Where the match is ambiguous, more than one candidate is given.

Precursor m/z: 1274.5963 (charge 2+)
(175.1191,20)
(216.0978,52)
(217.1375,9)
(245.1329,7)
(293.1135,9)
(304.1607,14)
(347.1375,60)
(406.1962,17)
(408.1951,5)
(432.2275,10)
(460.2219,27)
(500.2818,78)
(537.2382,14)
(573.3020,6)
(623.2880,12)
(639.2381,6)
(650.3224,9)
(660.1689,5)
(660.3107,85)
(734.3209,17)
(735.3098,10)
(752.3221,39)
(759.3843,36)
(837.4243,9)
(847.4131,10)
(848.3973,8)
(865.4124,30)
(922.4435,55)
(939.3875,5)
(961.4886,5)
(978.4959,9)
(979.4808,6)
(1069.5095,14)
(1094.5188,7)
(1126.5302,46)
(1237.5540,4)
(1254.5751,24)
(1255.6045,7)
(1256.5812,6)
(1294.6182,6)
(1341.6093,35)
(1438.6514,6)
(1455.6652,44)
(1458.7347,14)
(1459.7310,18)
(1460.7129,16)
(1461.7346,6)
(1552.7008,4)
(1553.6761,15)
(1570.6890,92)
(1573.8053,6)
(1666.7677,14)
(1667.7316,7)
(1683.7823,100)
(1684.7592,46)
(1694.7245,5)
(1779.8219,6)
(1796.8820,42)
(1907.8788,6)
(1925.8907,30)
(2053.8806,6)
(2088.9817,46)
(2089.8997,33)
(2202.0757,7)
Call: SQMIYEIIDNSQGFYVC(cam)PVER
Confidence in the match: near certain
Other possibilities: none found
Modified residues: carbamidomethylation on C17 | Molecular formula: C112H170N28O36S2 | Precursor error: +0.3 ppm | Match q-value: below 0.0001
Annotation: y14 1683.7823, y13 1570.6890, y5 660.3107, y4 500.2818, b3 347.1375, y7 922.4435, b2 216.0978, y17 2088.9817, y9 1126.5302, y12 1455.6652, y15 1796.8820, b6 752.3221, y6 759.3843, y11 1341.6093, b7 865.4124, y16 1925.8907, b4 460.2219, y10 1254.5751, y1 175.1191, b6-H2O 734.3209, IYE internal 406.1962, y13-NH3 1553.6761, y8 1069.5095, y14-NH3 1666.7677, y2 304.1607, MIYE internal 537.2382, b5 623.2880, b6-NH3 735.3098, b7-H2O 847.4131, a4 432.2275, YE internal 293.1135, b8 978.4959, MI-CO internal 217.1375, b7-NH3 848.3973, MI internal 245.1329, y18 2202.0757, y12-NH3 1438.6514, y16-H2O 1907.8788, y15-NH3 1779.8219, MIY internal 408.1951, y10-NH3 1237.5540, y13-H2O 1552.7008

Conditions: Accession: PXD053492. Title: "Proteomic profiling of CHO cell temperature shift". Organism of origin: Cricetulus griseus. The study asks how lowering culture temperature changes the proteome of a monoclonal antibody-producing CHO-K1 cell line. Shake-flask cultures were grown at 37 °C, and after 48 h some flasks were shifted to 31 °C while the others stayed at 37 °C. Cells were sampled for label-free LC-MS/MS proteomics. Sample conditions: strain: CHO-K1 (monoclonal antibody producing); material: cells; medium: SFM-II; treatment: 37 °C (no shift). Digestion was done with trypsin. Instrument: Orbitrap Eclipse; fragmentation: HCD.